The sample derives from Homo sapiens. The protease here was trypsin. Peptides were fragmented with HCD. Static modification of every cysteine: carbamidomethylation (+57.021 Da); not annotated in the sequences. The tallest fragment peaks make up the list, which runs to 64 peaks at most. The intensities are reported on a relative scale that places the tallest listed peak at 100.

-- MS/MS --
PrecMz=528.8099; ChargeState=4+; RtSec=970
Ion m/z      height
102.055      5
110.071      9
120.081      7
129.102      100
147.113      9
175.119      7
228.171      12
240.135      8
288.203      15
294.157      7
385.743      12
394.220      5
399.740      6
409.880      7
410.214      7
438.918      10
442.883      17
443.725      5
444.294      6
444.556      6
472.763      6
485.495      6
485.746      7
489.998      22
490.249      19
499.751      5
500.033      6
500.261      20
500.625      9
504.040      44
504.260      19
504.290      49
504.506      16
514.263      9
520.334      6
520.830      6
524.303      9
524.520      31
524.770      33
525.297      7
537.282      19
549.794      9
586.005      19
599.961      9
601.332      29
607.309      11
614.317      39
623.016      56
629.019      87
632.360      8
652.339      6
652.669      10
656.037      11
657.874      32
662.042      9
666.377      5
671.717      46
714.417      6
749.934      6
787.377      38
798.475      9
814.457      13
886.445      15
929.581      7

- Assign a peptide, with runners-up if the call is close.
  1) VKEKEAILKEAERELQAK (prob. 0.99)

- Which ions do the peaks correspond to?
  immonium E = 102.055 | y1-H2O = 129.102 | y1 = 147.113 | b2 = 228.171 | b7++ = 399.740 | y11+++ = 438.918 | y8++ = 472.763 | y17++++ = 504.040 | y17++++ isotope = 504.290 | b9++ = 520.334 | b9++ isotope = 520.830 | p-H2O++++ = 524.303 | y9++ = 537.282 | y15+++ = 586.005 | y10++ = 601.332 | y16+++ = 629.019 | b16+++ = 632.360 | b17+++ = 656.037 | y11++ = 657.874 | y17+++ = 671.717 | y12++ = 714.417 | y13++ = 749.934 | b7 = 798.475 | y14++ = 814.457